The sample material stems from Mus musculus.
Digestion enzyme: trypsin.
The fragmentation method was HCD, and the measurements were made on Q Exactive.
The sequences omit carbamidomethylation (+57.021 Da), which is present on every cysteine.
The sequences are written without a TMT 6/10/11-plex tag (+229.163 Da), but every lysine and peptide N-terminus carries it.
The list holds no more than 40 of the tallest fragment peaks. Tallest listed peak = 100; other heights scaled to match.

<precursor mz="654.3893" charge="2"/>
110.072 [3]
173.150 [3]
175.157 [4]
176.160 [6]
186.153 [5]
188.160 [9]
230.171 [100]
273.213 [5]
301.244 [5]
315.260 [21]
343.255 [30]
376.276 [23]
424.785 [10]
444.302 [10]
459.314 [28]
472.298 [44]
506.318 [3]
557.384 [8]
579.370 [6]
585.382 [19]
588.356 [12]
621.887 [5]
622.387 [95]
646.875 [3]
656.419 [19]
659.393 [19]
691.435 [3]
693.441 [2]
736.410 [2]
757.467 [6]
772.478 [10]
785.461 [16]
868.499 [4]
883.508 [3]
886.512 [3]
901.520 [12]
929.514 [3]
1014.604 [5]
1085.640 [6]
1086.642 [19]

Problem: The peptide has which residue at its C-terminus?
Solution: Lysine (K).

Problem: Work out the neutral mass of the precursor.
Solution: Take the m/z, subtract 1.00728, multiply what remains by 2, and you get 1306.764 Da.

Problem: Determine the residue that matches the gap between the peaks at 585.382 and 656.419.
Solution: The interval measures 71.037 and matches alanine (A), residue mass 71.037.

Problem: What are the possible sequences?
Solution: LELAEM[Oxidation]K
Certainty: high

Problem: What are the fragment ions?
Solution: intact tag = 230.171 | precursor-CH4SO 2+ = 622.387 | b2 = 472.298 | b1 = 343.255 | y2-CH4SO = 459.314 | y1 = 376.276 | a1 = 315.260 | b4 = 656.419 | b3 = 585.382 | y4-CH4SO = 659.393 | b5 = 785.461 | y6-CH4SO = 901.520 | y3-CH4SO = 588.356 | a2 = 444.302 | y5-CH4SO = 772.478 | a3 = 557.384 | a5 = 757.467 | b6-CH4SO = 868.499

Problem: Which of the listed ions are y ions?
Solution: y1.

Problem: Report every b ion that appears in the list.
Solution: b1, b2, b3, b4 and b5.

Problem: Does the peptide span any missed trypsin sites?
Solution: None present.

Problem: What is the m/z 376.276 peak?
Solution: That peak, m/z 376.276, is y1: the last residue (K), charge 1+.